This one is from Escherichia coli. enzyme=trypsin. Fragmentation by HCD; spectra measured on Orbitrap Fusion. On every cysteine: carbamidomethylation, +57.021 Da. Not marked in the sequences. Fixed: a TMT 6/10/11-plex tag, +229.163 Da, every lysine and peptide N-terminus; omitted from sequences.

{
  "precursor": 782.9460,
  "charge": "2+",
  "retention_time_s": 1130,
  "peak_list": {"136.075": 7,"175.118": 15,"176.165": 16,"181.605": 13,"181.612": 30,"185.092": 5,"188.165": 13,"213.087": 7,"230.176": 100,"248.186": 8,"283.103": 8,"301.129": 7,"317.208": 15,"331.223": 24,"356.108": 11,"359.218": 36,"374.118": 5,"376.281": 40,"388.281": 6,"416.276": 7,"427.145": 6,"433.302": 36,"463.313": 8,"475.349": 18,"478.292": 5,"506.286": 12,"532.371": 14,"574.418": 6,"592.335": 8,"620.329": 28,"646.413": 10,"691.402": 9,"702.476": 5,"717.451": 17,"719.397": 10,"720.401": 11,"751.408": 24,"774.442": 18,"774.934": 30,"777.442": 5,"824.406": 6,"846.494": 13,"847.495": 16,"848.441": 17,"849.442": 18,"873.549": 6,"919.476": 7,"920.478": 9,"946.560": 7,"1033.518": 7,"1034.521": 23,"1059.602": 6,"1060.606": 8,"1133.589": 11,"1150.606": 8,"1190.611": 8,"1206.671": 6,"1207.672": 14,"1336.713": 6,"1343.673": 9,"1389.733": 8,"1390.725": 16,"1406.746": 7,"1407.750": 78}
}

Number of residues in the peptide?
10 residues long.

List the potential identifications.
  EFNVEANVGK | very strong, 99%

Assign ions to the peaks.
y1 376.281, b1 359.218, y2 433.302, b3 620.329, a1 331.223, prec-NH3²⁺ 774.442, b5 M+1 849.442, y5 717.451, b5 848.441, y3 532.371, y6 846.494, b2 506.286, y4 646.413, b4 719.397, a4 691.402, a3 592.335, y8 M+1 1060.606, b7 1033.518, b6 919.476, y2-NH3 416.276, y8 1059.602, y9 1206.671, a2 478.292

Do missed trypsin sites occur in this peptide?
None were missed.

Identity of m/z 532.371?
m/z 532.371, ion y3, the last 3 residues (VGK), charge 1+.